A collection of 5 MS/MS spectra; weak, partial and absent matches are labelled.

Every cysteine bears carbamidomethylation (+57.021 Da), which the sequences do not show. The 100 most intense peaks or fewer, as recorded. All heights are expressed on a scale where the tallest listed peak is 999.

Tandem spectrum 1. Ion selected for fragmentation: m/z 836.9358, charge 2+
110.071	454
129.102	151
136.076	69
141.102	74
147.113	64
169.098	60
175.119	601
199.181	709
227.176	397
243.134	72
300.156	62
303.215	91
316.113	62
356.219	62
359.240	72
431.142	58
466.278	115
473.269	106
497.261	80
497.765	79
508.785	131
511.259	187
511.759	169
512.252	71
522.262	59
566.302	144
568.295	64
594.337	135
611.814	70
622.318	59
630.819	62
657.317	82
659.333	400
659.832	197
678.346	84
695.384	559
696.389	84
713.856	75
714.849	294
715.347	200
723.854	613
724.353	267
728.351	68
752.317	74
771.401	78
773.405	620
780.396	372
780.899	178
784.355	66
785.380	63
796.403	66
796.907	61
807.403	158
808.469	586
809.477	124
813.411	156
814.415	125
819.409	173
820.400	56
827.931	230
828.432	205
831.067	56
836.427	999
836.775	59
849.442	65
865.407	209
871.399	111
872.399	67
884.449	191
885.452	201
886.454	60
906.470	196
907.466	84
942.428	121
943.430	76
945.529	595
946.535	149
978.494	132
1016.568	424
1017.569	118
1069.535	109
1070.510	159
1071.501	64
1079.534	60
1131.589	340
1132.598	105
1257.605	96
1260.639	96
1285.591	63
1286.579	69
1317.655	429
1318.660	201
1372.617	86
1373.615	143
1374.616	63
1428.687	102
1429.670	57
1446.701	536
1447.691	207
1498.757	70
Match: LLEGEDAHLTQYK[Formyl]K, probability 0.90
Modified residues: formylation on K13; Protein: Keratin, type I cytoskeletal 17 (KRT17, Q04695); Neutral mass: 1671.857 Da
Interpreted peaks: y1 at 147.11, y3 at 466.28, y4 at 594.34, y5 at 695.38, y6 at 808.47, y7 at 945.53, y7^2+ at 473.27, y8 at 1016.57, y8^2+ at 508.79, y9 at 1131.59, y9^2+ at 566.30, y10 at 1260.64, y10^2+ at 630.82, y11 at 1317.66, y11^2+ at 659.33, y12 at 1446.70, y12^2+ at 723.85, y13^2+ at 780.40, b2 at 227.18, b3 at 356.22, b6 at 657.32, b7 at 728.35, b8 at 865.41, b9 at 978.49, b10 at 1079.53, y1-H2O at 129.10, y5-NH3 at 678.35, y10-NH3^2+ at 622.32, y12-H2O at 1428.69, y12-NH3 at 1429.67, y12-H2O^2+ at 714.85, y13-H2O^2+ at 771.40, a2 at 199.18, prec-H2O^2+ at 827.93, internal LE at 243.13, internal LEG at 300.16, internal EGED at 431.14, Imm-H at 110.07, Imm-Y at 136.08, y11^2+ isotope at 659.83, y5 isotope at 696.39, y12-H2O^2+ isotope at 715.35, y12^2+ isotope at 724.35, y13^2+ isotope at 780.90, y6 isotope at 809.48, prec-H2O^2+ isotope at 828.43, y7 isotope at 946.54, y8 isotope at 1017.57, y9 isotope at 1132.60, y11 isotope at 1318.66

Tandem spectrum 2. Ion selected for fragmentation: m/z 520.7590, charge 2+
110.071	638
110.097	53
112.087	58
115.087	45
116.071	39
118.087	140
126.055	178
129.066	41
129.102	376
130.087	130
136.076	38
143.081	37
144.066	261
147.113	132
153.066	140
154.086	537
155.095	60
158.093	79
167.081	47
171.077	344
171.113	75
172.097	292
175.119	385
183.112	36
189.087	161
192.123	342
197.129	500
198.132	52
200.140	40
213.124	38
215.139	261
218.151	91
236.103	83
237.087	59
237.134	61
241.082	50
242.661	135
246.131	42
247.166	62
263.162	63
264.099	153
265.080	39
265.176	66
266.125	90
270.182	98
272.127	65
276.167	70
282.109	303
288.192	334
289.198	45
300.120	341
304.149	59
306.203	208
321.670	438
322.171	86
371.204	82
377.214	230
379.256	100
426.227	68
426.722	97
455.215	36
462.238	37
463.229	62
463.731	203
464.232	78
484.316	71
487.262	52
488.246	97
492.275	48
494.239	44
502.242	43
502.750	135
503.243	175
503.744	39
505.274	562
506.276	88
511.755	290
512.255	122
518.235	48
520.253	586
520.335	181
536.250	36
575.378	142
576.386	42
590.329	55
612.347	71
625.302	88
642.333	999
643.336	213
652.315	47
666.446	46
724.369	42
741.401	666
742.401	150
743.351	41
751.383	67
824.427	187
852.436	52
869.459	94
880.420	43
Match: [Acetyl]-EQVHQTTR, probability 0.85; or something else, probability 0.15
Modified residues: acetylation on the N-terminus; Protein: Keratin, type I cytoskeletal 17 (KRT17, Q04695); Neutral mass: 1039.503 Da
Interpreted peaks: y1 at 175.12, y2 at 276.17, y3 at 377.21, y4 at 505.27, y5 at 642.33, y5^2+ at 321.67, y6 at 741.40, y6^2+ at 371.20, y7 at 869.46, b2 at 300.12, b4 at 536.25, y1-NH3 at 158.09, y4-H2O at 487.26, y4-NH3 at 488.25, y5-NH3 at 625.30, y6-NH3 at 724.37, y7-NH3 at 852.44, y7-H2O^2+ at 426.23, y7-NH3^2+ at 426.72, b2-H2O at 282.11, b4-H2O at 518.24, a1 at 144.07, a2 at 272.13, prec-H2O^2+ at 511.76, internal VH at 237.13, internal HQ at 266.13, Imm-H at 110.07, Imm-R-NH3 at 112.09, y5^2+ isotope at 322.17, y4 isotope at 506.28, prec-H2O^2+ isotope at 512.26, y5 isotope at 643.34, y6 isotope at 742.40

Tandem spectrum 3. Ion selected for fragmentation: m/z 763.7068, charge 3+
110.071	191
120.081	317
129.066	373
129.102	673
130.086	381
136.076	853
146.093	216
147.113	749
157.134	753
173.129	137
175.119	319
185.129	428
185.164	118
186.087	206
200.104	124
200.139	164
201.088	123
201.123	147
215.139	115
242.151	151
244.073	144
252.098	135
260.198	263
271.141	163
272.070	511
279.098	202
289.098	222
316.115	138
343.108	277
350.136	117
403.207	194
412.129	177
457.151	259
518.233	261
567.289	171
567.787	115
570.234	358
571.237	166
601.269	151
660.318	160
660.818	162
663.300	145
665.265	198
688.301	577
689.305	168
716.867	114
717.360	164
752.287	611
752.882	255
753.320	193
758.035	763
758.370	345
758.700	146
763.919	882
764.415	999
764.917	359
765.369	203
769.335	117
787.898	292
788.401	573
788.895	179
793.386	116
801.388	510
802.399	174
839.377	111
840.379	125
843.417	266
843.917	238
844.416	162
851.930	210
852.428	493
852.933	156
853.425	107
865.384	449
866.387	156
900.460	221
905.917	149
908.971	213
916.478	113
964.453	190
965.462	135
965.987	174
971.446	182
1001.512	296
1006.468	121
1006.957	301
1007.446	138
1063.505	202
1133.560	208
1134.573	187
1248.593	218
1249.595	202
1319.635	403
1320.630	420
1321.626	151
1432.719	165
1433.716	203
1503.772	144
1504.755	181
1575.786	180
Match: QCANLQAAIADAEQ[Deamidated]RGEMALK, probability 0.85; or something else, probability 0.15
Modified residues: deamidation on Q14; Neutral mass: 2288.099 Da
Interpreted peaks: y1 at 147.11, y2 at 260.20, y10 at 1133.56, y10^2+ at 567.29, y11 at 1248.59, y12 at 1319.64, y12^2+ at 660.32, y13 at 1432.72, y13^2+ at 716.87, y14 at 1503.77, y15^2+ at 787.90, y16^2+ at 851.93, b2 at 289.10, y1-H2O at 129.10, y1-NH3 at 130.09, y16-NH3^2+ at 843.42, b2-NH3 at 272.07, b3-NH3 at 343.11, b4-NH3 at 457.15, b5-NH3 at 570.23, b7-NH3 at 769.34, b8-H2O at 839.38, b8-NH3 at 840.38, b17-NH3^2+ at 905.92, b19-H2O^2+ at 1006.47, b19-NH3^2+ at 1006.96, prec-NH3^3+ at 758.04, internal QAA at 271.14, internal DAE at 316.12, y10^2+ isotope at 567.79, b5-NH3 isotope at 571.24, y12^2+ isotope at 660.82, prec-NH3^3+ isotope at 758.37, prec-NH3^3+ 2nd isotope at 758.70, y16-NH3^2+ isotope at 843.92, y16-NH3^2+ 2nd isotope at 844.42, y10 isotope at 1134.57, y11 isotope at 1249.60, y12 isotope at 1320.63, y12 2nd isotope at 1321.63, y13 isotope at 1433.72

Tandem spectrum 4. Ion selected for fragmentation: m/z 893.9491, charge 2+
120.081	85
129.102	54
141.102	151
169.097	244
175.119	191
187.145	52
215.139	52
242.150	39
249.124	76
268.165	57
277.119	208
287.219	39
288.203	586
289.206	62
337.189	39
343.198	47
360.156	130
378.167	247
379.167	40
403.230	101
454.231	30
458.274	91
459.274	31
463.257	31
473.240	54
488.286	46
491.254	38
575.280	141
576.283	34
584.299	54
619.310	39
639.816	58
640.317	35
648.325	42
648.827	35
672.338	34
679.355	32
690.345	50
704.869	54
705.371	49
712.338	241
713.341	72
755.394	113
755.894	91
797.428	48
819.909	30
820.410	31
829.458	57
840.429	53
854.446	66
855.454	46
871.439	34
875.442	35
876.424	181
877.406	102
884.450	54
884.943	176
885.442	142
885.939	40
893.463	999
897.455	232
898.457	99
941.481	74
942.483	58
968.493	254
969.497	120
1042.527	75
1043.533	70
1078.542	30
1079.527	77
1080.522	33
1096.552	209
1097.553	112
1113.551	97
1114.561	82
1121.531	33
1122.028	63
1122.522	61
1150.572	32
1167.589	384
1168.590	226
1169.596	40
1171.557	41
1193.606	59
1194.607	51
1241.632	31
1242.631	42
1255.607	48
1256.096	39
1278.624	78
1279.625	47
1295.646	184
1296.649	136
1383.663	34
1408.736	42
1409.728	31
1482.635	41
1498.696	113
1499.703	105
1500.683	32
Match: FETLQAQAGKHGDDLR picked at isotope +1, probability 0.99
Modified residues: none; Protein: Keratin, type II cytoskeletal 7 (KRT7, P08729); Neutral mass: 1785.884 Da (M+1 peak)
Interpreted peaks: y1 at 175.12, y2 at 288.20, y3 at 403.23, y5 at 575.28, y6 at 712.34, y7 at 840.43, y8 at 897.46, y9 at 968.49, y10 at 1096.55, y11 at 1167.59, y11^2+ at 584.30, y12 at 1295.65, y12^2+ at 648.33, y13 at 1408.74, y13^2+ at 704.87, y14^2+ at 755.39, y15^2+ at 819.91, b2 at 277.12, b3 at 378.17, b4 at 491.25, b5 at 619.31, b6 at 690.35, b13 at 1383.66, b14 at 1498.70, y10-H2O at 1078.54, y10-NH3 at 1079.53, y11-NH3 at 1150.57, y12-NH3 at 1278.62, y12-NH3^2+ at 639.82, b3-H2O at 360.16, b4-H2O at 473.24, b6-H2O at 672.34, b8-H2O at 871.44, b11-H2O at 1193.61, a2 at 249.12, a4 at 463.26, prec-H2O^2+ at 884.45, prec-NH3^2+ at 884.94, internal TL-CO at 187.15, internal TL at 215.14, internal LQ at 242.15, internal TLQ at 343.20, Imm-F at 120.08, y2 isotope at 289.21, b3 isotope at 379.17, y5 isotope at 576.28, y12-NH3^2+ isotope at 640.32, y12^2+ isotope at 648.83, y13^2+ isotope at 705.37, y6 isotope at 713.34, y14^2+ isotope at 755.89, y15^2+ isotope at 820.41, prec-NH3^2+ isotope at 885.44, prec-NH3^2+ 2nd isotope at 885.94, y8 isotope at 898.46, y9 isotope at 969.50, y10-NH3 isotope at 1080.52, y10 isotope at 1097.55, y11 isotope at 1168.59, y11 2nd isotope at 1169.60, b11-H2O isotope at 1194.61, y12-NH3 isotope at 1279.63, y12 isotope at 1296.65, y13 isotope at 1409.73, b14 isotope at 1499.70

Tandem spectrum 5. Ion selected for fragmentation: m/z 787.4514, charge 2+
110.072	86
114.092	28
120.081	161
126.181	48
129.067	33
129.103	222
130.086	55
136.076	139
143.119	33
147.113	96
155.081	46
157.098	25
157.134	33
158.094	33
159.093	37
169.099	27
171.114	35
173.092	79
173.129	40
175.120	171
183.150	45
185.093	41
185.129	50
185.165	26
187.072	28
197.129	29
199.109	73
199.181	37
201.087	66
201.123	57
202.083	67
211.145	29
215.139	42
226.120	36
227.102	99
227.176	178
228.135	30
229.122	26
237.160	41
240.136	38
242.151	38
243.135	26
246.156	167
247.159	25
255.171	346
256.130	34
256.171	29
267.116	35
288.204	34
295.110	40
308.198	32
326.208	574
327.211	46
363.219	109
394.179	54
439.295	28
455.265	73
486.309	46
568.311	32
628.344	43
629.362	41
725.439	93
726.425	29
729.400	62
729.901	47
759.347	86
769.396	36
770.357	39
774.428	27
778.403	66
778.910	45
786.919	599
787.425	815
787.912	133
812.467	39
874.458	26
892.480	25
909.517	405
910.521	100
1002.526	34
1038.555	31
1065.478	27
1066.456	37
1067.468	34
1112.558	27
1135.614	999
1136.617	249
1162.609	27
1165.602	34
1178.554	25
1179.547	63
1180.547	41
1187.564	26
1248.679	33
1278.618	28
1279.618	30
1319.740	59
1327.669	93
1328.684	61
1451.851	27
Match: [Acetyl]-VLALPEPSPAAPTLR, probability 0.75; or something else, probability 0.25
Neutral mass: 1572.888 Da
Interpreted peaks: y1 at 175.12, y2 at 288.20, y4 at 486.31, y7 at 725.44, y7^2+ at 363.22, y8 at 812.47, y9 at 909.52, y9^2+ at 455.27, y10 at 1038.56, y11 at 1135.61, y11^2+ at 568.31, y13 at 1319.74, b2 at 255.17, b3 at 326.21, b4 at 439.30, y1-NH3 at 158.09, y9-NH3 at 892.48, b2-H2O at 237.16, b3-H2O at 308.20, a1 at 114.09, a2 at 227.18, internal PS-CO at 157.10, internal LA-CO at 157.13, internal PA at 169.10, internal PT-CO at 171.11, internal LP-CO at 183.15, internal PS at 185.09, internal LA at 185.13, internal TL-H2O at 197.13, internal PT at 199.11, internal LP at 211.15, internal TL at 215.14, internal PE at 227.10, internal PAA at 240.14, internal SPA at 256.13, b3 isotope at 327.21, y9 isotope at 910.52, y11 isotope at 1136.62

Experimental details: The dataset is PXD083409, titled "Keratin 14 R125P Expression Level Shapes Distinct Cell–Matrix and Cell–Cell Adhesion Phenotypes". The sample comes from Homo sapiens. Cells grown 72 h, crosslinked with DTBP, lysed in RIPA, cell bodies washed off, adhesion complexes scraped, acetone-precipitated, in-gel trypsin digested; nanoLC-MS/MS (UltiMate 3000, Q Exactive HF, 60 min gradient), Mascot/Scaffold spectral counting. Recorded for this sample: material: integrin adhesion complexes from keratinocytes; time: 72 h culture; extract: DTBP-crosslinked integrin adhesion complex isolation, in-gel trypsin digestion. Digestion was done with trypsin. Analysis was carried out on Q Exactive HF.